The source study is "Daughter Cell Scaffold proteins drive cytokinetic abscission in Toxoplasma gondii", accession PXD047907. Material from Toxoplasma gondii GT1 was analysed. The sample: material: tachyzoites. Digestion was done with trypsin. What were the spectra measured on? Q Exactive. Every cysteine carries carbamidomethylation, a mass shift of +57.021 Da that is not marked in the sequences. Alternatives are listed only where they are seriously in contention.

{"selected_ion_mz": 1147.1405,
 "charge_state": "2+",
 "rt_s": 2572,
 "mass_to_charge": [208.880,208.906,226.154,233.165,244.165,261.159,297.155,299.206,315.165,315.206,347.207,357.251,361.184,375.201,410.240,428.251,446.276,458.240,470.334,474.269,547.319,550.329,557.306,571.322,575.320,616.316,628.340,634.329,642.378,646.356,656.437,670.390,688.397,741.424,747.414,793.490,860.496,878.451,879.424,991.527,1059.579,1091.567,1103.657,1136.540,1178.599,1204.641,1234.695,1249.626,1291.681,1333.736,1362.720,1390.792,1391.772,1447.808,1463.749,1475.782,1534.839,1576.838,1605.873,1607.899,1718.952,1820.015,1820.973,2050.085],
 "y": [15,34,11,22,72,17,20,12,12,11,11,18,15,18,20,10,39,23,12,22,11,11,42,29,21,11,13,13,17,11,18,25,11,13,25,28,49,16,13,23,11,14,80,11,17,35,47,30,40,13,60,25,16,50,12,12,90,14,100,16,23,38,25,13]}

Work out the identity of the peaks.
244.165 y2 +PK | 357.251 y3 +L | 470.334 y4 +L | 656.437 y6 +SV | 793.490 y7 +H | 1103.657 y10 +PNV | 1234.695 y11 +M | 1390.792 y13 +GV | 1447.808 y14 +G | 1534.839 y15 +S | 1605.873 y16 +A | 1718.952 y17 +I | 1820.015 y18 +T | 261.159 b2 +FL | 375.201 b4 +GG | 474.269 b5 +V | 575.320 b6 +T | 688.397 b7 +I | 1059.579 b12 | 2050.085 b21 | 226.154 y2-18 | 557.306 b6-18 | 670.390 b7-18 | 741.424 b8-18 | 233.165 a2 | 347.207 a4 | 446.276 a5 | 547.319 a6 | 315.165 int. GGVT | 634.329 int. PNVHSV

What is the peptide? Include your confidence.
FLGGVTIASGGVMPNVHSVLLPK
Certainty: 99%

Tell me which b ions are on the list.
b2, b4, b5, b6, b7, b12 and b21.

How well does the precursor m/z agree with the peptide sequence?
Calc. m/z 1147.1405, error 0.0 ppm.